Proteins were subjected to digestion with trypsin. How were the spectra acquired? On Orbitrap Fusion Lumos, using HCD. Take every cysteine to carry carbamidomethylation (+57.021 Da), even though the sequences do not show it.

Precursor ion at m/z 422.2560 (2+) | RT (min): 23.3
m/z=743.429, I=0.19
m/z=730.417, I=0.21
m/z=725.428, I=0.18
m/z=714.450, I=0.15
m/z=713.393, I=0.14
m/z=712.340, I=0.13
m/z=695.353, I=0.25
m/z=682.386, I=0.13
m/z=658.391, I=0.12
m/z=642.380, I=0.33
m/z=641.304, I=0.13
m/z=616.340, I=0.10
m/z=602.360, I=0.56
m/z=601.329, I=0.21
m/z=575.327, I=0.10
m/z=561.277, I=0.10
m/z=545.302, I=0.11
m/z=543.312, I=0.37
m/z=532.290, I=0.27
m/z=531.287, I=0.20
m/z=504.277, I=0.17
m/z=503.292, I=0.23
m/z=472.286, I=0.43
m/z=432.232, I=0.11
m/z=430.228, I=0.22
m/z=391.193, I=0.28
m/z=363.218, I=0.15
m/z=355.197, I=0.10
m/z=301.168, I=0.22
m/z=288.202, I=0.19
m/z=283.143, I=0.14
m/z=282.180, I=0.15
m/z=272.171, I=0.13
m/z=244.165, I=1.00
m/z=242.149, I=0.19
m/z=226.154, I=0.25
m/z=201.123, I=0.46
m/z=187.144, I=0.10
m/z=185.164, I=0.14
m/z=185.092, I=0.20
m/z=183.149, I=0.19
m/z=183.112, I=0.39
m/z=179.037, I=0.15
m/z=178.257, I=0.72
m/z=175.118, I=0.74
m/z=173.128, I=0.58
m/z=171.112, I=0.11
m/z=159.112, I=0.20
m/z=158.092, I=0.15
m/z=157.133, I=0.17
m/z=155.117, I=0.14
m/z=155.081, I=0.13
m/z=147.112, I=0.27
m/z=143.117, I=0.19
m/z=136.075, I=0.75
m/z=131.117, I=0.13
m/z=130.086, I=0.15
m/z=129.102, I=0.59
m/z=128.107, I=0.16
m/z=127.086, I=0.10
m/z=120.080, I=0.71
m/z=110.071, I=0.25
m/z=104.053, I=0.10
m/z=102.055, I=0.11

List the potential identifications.
IQVTNLR
How sure: 95%

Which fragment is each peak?
y1-NH3+ 158.092, y1+ 175.118, b2+ 242.149, y2+ 288.202, y4+ 503.292, y5+ 602.360, y6-NH3+ 713.393, y6+ 730.417